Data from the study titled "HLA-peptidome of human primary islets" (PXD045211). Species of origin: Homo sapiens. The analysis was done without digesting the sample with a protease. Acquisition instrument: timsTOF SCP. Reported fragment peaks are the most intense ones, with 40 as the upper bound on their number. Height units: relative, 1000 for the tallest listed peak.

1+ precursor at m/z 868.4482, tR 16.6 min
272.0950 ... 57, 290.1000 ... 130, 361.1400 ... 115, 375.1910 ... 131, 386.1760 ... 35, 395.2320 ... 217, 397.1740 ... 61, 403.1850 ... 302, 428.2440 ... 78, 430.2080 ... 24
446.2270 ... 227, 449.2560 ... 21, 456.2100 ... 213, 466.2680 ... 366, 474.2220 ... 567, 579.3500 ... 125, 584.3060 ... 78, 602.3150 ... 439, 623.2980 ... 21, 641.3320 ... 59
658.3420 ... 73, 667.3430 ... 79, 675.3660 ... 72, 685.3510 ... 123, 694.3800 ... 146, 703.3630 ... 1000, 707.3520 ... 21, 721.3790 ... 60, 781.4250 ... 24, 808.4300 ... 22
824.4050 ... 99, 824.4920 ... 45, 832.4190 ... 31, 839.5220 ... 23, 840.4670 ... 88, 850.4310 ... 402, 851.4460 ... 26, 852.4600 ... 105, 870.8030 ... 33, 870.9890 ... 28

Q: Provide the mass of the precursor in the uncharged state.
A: That works out to 867.441 Da: (m/z − 1.00728) × 1.

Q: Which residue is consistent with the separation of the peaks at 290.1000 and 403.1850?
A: The separation is 113.0850, consistent with leucine or isoleucine (L/I) at residue mass 113.0841.

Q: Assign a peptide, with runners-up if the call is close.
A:
  SSDIAKTF (0.99)

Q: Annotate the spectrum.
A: b(7) at 703.36, b(5) at 474.22, b(6) at 602.32, p-18 at 850.43, y(4) at 466.27, b(4) at 403.19, a(5) at 446.23, y(3) at 395.23, b(5)-18 at 456.21, y(6) at 694.38, a(4) at 375.19, b(3) at 290.10, y(5) at 579.35, b(7)-18 at 685.35, b(6)-18 at 584.31, a(7) at 675.37, p-18 isotope at 851.45, y(7) at 781.43

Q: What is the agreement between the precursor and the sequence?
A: Against the calculated m/z of 868.4411, the error is +8.2 ppm.

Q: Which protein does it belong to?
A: Plastin-3 (PLS3, P13797), residues 86 to 93.